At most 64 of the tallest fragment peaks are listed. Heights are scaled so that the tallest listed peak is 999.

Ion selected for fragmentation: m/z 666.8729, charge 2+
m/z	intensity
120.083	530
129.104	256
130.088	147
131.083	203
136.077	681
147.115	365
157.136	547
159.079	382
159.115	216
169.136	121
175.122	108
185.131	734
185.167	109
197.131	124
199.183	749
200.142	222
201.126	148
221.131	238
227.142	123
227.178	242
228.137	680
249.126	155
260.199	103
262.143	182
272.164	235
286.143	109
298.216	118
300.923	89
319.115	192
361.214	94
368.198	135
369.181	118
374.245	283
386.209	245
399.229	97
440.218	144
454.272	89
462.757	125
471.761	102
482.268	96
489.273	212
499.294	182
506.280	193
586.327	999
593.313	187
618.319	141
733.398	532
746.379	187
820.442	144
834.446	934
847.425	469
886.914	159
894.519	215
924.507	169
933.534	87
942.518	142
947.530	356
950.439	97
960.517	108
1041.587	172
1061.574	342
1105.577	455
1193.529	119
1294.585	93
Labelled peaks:
- y(1) +K, 147.115
- y(4) +GAV, 374.245
- y(5) +D, 489.273
- y(6) +P, 586.327
- y(7) +F, 733.398
- y(8) +T, 834.446
- y(9) +L, 947.530
- y(10) +N, 1061.574
- b(2) +SA, 159.079
- b(3) +L, 272.164
- b(4) +N, 386.209
- b(5) +L, 499.294
- y(1)-H2O, 129.104
- y(1)-NH3, 130.088
- b(4)-H2O, 368.198
- b(4)-NH3, 369.181
- b(5)-NH3, 482.268
- a(2), 131.083
- int. GAV, 228.137
- int. PDGAV, 440.218
- imm F, 120.083
Proposed sequence: SALNLTFPDGAVK
Probability: 0.99
Modifications: none; Elemental formula: C60H97N15O19; Precursor error: +17.0 ppm; Intensity explained: 45%; Residues whose order the peaks leave open: S1-A2, G10-V12
Apparently also in the isolation window: ILGDLNINQGFK/2 at m/z 666.38, with b(2) 227.178, b(4) 399.229, y(5) 593.313, y(7) 820.442, y(10) 1105.577

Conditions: The sample: material: bacterial cells; medium: meat simulation medium; time: exponential growth phase. Proteins were cut into peptides with trypsin. The instrument was Q Exactive HF-X, and the fragmentation method was HCD.